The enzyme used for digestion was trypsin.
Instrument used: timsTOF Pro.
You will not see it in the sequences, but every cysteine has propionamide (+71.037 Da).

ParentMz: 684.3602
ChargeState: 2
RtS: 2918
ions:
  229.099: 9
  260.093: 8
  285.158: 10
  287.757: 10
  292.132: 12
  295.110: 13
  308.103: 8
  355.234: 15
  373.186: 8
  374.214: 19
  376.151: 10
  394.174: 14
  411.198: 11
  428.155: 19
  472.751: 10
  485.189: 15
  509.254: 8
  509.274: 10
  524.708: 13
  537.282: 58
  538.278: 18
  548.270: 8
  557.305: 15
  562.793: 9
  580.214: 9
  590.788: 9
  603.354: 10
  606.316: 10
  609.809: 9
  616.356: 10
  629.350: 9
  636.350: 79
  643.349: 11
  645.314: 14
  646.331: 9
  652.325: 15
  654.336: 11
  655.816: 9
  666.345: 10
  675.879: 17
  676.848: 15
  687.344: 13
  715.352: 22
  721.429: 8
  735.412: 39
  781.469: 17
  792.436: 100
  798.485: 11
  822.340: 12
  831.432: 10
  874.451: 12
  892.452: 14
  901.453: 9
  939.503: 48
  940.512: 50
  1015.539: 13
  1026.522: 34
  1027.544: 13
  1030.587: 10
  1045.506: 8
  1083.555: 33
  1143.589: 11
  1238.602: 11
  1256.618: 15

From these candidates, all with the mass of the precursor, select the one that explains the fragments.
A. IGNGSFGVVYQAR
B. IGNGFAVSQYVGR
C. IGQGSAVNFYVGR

IGNGSFGVVYQAR, listed as A. How many b and y ions does each candidate match? 10 for A, 4 for B and 1 for C.

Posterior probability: 0.99
Ions assigned:
- 374.214: y3
- 537.282: y4
- 636.350: y5
- 735.412: y6
- 792.436: y7
- 939.503: y8
- 1026.522: y9
- 1083.555: y10
- 285.158: b3
- 831.432: b9
- 590.788: y11-NH3^2
- 411.198: b5-H2O
- 715.352: b8-NH3
- 940.512: y8 M+1